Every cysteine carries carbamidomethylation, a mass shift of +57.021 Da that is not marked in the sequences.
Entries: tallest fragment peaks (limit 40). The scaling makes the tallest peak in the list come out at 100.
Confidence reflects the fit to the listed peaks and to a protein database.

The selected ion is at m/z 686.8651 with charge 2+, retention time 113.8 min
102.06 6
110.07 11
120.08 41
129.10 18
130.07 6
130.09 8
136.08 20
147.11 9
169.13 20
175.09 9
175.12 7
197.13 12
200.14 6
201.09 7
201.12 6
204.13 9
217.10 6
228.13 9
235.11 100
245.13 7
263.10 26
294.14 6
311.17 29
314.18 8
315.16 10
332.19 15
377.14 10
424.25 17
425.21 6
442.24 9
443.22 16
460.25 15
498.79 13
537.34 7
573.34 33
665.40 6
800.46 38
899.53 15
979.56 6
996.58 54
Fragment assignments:
147.11 y1
204.13 y2
332.19 y3
460.25 y4
573.34 y5
800.46 y7
899.53 y8
996.58 y9
498.79 y9++
263.10 b2
377.14 b3
129.10 y1-H2O
130.09 y1-NH3
314.18 y3-H2O
315.16 y3-NH3
442.24 y4-H2O
443.22 y4-NH3
979.56 y9-NH3
235.11 a2
169.13 internal PV-CO
197.13 internal PV
200.14 internal NI-CO
228.13 internal NI
311.17 internal NPV
424.25 internal PVNI
425.21 internal NPVN
537.34 internal PVNIL
120.08 immonium F
Possible peptides:
- DFNPVNILQQGK [0.99]
PTMs: none | Backbone bonds with an ion: 9 of 11 | From protein: Transglutaminase-like domain-containing protein (MEDL_2369, A0A8S3PUC9) | Organism: Mytilus edulis | Precursor neutral mass: 1371.716 Da | Stretches of unproven order: D1-F2, N6-I7

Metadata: The sample is from Mytilus edulis. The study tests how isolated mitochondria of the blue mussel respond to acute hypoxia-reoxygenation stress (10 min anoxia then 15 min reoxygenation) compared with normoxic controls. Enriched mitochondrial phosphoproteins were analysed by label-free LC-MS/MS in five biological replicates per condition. Sample conditions: material: digestive gland mitochondria; extract: phosphoprotein enrichment; treatment: hypoxia-reoxygenation (10 min anoxia, 15 min reoxygenation). The sample was digested using trypsin. These spectra were measured on Q Exactive.